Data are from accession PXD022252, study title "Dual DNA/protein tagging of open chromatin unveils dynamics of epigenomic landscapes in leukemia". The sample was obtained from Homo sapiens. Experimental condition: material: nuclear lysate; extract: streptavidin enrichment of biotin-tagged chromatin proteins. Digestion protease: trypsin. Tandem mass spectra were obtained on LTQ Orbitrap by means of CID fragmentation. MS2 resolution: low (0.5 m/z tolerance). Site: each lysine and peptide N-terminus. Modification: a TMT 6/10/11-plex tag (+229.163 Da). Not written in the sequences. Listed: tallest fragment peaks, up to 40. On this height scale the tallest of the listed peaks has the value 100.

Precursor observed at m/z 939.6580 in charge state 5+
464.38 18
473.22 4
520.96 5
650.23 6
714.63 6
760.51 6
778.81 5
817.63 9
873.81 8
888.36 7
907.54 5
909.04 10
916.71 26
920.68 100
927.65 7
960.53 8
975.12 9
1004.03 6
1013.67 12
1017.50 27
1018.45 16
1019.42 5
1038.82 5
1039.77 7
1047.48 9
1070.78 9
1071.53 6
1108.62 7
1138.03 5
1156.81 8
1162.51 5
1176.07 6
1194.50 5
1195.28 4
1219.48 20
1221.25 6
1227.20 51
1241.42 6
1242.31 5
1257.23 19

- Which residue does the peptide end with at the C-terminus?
  Lysine (K).

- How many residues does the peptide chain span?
  37 residues.

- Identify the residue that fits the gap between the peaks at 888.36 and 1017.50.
  Between the peaks lies a gap of 129.14, matching glutamate (E), for which the residue mass is 129.04.

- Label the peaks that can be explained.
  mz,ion
473.22,y2
927.65,y4
464.38,y4^2+
520.96,y5^2+
714.63,y8^2+
909.04,y11^2+
1013.67,y22^3+
1070.78,y24^3+
817.63,b5
888.36,b6
1017.50,b7
1241.42,b23^2+
916.71,b25^3+
960.53,b26^3+
1018.45,b7 iso1

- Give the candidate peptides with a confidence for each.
  EEISEAEPGGGSLGDGRPPEESAHEMMEEEEEIPKPK
Probability: 99%

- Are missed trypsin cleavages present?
  Zero missed sites.

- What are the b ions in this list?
  b5, b6, b7, b23, b25 and b26.

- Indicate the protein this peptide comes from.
  Eukaryotic peptide chain release factor GTP-binding subunit ERF3A (GSPT1, P15170), residues 25 to 61.